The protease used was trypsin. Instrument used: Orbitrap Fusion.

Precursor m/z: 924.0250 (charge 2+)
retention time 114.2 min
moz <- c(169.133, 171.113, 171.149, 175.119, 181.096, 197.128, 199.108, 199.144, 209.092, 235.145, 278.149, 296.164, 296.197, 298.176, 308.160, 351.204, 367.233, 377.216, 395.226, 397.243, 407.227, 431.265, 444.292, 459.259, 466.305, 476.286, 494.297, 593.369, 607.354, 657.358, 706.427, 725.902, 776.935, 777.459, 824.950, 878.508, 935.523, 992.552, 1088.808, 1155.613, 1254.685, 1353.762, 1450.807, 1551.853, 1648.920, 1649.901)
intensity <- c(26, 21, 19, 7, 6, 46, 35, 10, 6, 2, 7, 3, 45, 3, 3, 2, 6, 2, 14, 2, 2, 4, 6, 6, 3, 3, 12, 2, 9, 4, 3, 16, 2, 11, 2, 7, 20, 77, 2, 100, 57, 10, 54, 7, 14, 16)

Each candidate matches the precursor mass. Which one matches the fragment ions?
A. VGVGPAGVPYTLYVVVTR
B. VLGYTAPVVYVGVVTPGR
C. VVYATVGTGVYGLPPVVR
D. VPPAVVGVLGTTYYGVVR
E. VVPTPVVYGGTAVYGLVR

E, that is, VVPTPVVYGGTAVYGLVR.

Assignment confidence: very strong
Identified fragments: y1 = 175.12 | y4 = 444.29 | y5 = 607.35 | y6 = 706.43 | y7 = 777.46 | y8 = 878.51 | y9 = 935.52 | y10 = 992.55 | y11 = 1155.61 | y12 = 1254.69 | y13 = 1353.76 | y14 = 1450.81 | y14++ = 725.90 | y15 = 1551.85 | y16 = 1648.92 | y16++ = 824.95 | b2 = 199.14 | b3 = 296.20 | b4 = 397.24 | b5 = 494.30 | b6 = 593.37 | y9-H2O++ = 459.26 | b5-H2O = 476.29 | a2 = 171.15 | a5 = 466.31 | internal-VP-CO = 169.13 | internal-AV = 171.11 | internal-PT-H2O = 181.10 | internal-VP = 197.13 | internal-PT = 199.11 | internal-VPT = 298.18 | internal-VPTP = 395.23 | internal-PTPVVY = 657.36